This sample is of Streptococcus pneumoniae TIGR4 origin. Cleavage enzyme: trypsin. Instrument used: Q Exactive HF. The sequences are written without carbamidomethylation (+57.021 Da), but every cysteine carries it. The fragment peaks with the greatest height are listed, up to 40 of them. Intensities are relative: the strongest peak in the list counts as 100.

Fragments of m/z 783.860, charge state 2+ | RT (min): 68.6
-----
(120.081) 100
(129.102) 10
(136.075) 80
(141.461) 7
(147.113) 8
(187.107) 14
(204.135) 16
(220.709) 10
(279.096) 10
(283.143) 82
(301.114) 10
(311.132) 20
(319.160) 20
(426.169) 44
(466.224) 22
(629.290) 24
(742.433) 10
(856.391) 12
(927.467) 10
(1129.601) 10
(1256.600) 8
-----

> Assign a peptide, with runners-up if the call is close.
FYDVDAGGIYFDGK - high, 99%

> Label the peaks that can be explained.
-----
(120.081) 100 Imm-F
(129.102) 10 y1-H2O
(136.075) 80 Imm-Y
(141.461) 7 unknown
(147.113) 8 y1
(187.107) 14 y2-NH3
(204.135) 16 y2
(220.709) 10 unknown
(279.096) 10 internal YD
(283.143) 82 a2
(301.114) 10 internal DAGG
(311.132) 20 unknown
(319.160) 20 y3
(426.169) 44 b3
(466.224) 22 y4
(629.290) 24 y5
(742.433) 10 unknown
(856.391) 12 unknown
(927.467) 10 y9
(1129.601) 10 unknown
(1256.600) 8 y12
-----

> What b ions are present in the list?
b3.

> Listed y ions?
y1, y2, y3, y4, y5, y9 and y12.

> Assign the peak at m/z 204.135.
You are looking at y2 at m/z 204.135, which corresponds to the last 2 residues (GK), charge 1+.